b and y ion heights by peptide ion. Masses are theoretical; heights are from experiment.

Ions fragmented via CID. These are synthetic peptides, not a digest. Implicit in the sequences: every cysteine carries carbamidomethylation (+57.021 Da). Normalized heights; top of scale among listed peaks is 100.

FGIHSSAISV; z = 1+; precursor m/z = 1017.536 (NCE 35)
318.181 1 b3
318.202 1 y3
389.239 1 y4
455.240 5 b4
476.271 1 y5
542.272 7 b5
563.304 1 y6
629.304 4 b6
700.341 46 b7
700.362 46 y7
813.425 100 b8
813.446 100 y8
870.468 1 y9
900.457 34 b9

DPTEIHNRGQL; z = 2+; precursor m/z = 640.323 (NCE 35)
213.087 1 b2
260.160 1 y2
314.135 1 b3
317.182 1 y3
347.164 1 b6^2
362.696 1 y6^2
419.238 1 y7^2
443.177 3 b4
473.283 2 y4
482.236 1 b8^2
483.759 1 y8^2
510.746 1 b9^2
534.283 8 y9^2
556.261 4 b5
574.776 17 b10^2
582.810 100 y10^2
587.326 7 y5
693.320 3 b6
724.385 14 y6
807.363 1 b7
837.469 7 y7
963.464 1 b8
966.512 3 y8
1020.486 1 b9
1067.559 1 y9
1148.544 1 b10

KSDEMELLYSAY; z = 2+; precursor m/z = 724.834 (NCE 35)
216.134 1 b2
253.118 17 y2
331.161 1 b3
340.150 25 y3
360.647 1 b6^2
417.189 6 b7^2
460.204 4 b4
473.731 4 b8^2
503.214 52 y4
555.263 14 b9^2
591.244 14 b5
598.779 19 b10^2
616.298 43 y5
634.297 47 b11^2
729.382 1 y6
833.371 43 b7
858.424 6 y7
946.455 100 b8
989.465 3 y8
1109.518 80 b9
1118.507 4 y9
1196.550 29 b10
1233.534 1 y10
1267.588 25 b11
1320.566 1 y11

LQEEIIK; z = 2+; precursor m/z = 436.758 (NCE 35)
147.113 3 y1
242.150 28 b2
251.665 1 y4^2
260.197 4 y2
316.187 1 y5^2
371.193 8 b3
373.281 2 y3
380.216 9 y6^2
500.235 1 b4
502.324 6 y4
613.319 6 b5
631.366 100 y5
726.403 5 b6
759.425 16 y6

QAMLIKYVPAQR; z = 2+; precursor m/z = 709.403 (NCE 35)
200.103 1 b2
303.178 3 y2
331.143 12 b3
343.207 3 b6^2
367.203 1 y6^2
374.215 2 y3
431.251 2 y7^2
444.228 17 b4
471.267 69 y4
474.273 2 b8^2
487.793 5 y8^2
544.335 4 y9^2
557.312 18 b5
558.318 5 b10^2
570.336 40 y5
609.855 12 y10^2
622.347 6 b11^2
645.374 13 y11^2
685.407 7 b6
733.399 100 y6
848.470 8 b7
861.494 99 y7
947.538 25 b8
974.578 41 y8
1044.591 1 b9
1087.662 16 y9
1115.628 1 b10
1218.703 4 y10
1243.687 2 b11
1289.740 3 y11

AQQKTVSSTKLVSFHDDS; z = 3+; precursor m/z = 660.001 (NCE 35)
200.103 5 b2
221.077 1 y2
228.632 1 b4^2
237.085 1 y4^2
279.156 1 b5^2
328.162 4 b3
336.104 1 y3
354.135 2 y6^2
372.206 3 b7^2
403.669 1 y7^2
456.257 4 b4
460.211 3 y8^2
466.246 1 b9^2
473.163 17 y4
524.259 7 y9^2
530.293 6 b10^2
557.304 8 b5
586.835 100 b11^2
618.299 7 y11^2
620.231 21 y5
636.370 29 b12^2
679.886 3 b13^2
707.263 41 y6
711.349 5 y13^2
743.405 6 b7
753.420 13 b14^2
761.873 14 y14^2
806.332 34 y7
821.949 26 b15^2
825.920 24 y15^2
830.437 5 b8
879.463 12 b16^2
889.950 31 y16^2
919.416 36 y8
931.484 13 b9
1047.510 3 y9
1059.579 6 b10
1148.558 1 y10
1172.663 1 b11
1235.590 1 y11
1271.732 1 b12
1322.622 1 y12
1505.832 1 b14
1522.738 1 y14

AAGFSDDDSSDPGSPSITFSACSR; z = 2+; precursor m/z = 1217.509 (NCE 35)
347.171 1 b4
422.182 2 y3
434.203 1 b5
493.219 3 y4
549.230 2 b6
580.251 10 y5
635.298 1 y12^2
664.257 2 b7
683.825 1 y13^2
727.319 8 y6
741.338 1 y14^2
779.284 5 b8
828.367 34 y7
828.370 34 y16^2
866.316 3 b9
885.884 1 y17^2
941.451 5 y8
943.397 1 y18^2
953.348 3 b10
1028.483 3 y9
1044.427 3 y20^2
1068.375 65 b11
1117.961 1 y21^2
1125.536 70 y10
1146.471 7 y22^2
1165.428 1 b12
1181.990 1 y23^2
1212.568 1 y11
1222.449 1 b13
1269.589 3 y12
1309.481 31 b14
1366.642 100 y13
1406.534 1 b15
1481.669 10 y14
1493.566 2 b16
1568.701 5 y15
1606.650 12 b17
1655.733 6 y16
1707.698 3 b18
1770.760 3 y17
1854.766 4 b19
1885.787 2 y18
1941.798 1 b20

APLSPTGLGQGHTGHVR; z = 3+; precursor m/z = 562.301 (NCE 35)
169.097 4 b2
175.119 1 y1
274.187 1 y2
282.181 6 b3
285.161 1 y5^2
353.691 1 y6^2
369.213 16 b4
382.202 2 y7^2
411.246 1 y3
446.231 1 y8^2
466.266 2 b5
468.268 8 y4
474.742 5 y9^2
531.284 3 y10^2
569.315 4 y5
609.317 3 b13^2
610.318 4 y12^2
624.335 1 b7
658.845 75 y13^2
702.361 100 y14^2
706.357 4 b15^2
706.374 4 y6
737.419 2 b8
755.892 3 b16^2
758.903 86 y15^2
763.396 4 y7
794.441 1 b9
807.429 5 y16^2
891.454 1 y8
922.499 1 b10
948.476 1 y9
979.521 1 b11
1061.560 1 y10
1118.581 1 y11
1217.627 1 b13